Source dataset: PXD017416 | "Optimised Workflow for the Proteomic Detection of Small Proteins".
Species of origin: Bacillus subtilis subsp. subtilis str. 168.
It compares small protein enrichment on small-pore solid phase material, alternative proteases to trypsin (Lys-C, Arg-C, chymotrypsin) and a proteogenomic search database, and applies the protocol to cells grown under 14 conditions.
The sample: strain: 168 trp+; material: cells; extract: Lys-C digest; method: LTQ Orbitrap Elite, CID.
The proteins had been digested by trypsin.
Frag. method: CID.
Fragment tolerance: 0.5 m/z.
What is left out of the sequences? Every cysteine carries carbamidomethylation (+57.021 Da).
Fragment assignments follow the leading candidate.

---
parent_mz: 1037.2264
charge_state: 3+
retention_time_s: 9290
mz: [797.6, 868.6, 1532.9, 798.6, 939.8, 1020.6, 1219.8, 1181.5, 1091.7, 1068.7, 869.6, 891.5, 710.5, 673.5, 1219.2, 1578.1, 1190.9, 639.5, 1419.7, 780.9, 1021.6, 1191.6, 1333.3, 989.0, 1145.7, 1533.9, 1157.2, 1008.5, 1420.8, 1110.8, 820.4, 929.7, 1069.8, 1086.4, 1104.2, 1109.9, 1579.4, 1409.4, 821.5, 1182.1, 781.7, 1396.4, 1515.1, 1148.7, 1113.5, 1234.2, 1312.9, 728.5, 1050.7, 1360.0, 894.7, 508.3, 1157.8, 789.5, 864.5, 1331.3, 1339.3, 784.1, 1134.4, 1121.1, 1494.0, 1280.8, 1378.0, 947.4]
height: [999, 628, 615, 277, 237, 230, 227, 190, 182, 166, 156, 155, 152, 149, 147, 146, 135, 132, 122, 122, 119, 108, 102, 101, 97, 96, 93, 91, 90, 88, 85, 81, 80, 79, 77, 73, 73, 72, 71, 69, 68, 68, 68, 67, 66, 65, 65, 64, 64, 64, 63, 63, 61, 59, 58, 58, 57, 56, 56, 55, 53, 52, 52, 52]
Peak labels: b6 = 673.5 | b13(2+) = 710.5 | y15(2+) = 789.5 | y7 = 797.6 | y7 13C = 798.6 | b7 = 820.4 | y8 = 868.6 | y8 13C = 869.6 | b8 = 891.5 | y9 = 939.8 | y19(2+) = 989.0 | b9 = 1020.6 | y10-H2O = 1050.7 | y10 = 1068.7 | y10 13C = 1069.8 | y22(2+) = 1145.7 | b22(2+) = 1157.2 | b11 = 1191.6 | y23(2+) = 1219.2 | y12 = 1280.8 | b27-H2O(2+) = 1409.4 | b13 = 1419.7 | b13 13C = 1420.8 | b14 = 1532.9 | b14 13C = 1533.9 | y15 = 1578.1
Rank 1: [+43.0058]-IGMTQVFAENGDLIPVTVIEAAPNVVLQK
Chance of being right: 0.80
Other contenders: n/a
Measured neutral mass: 3108.657 Da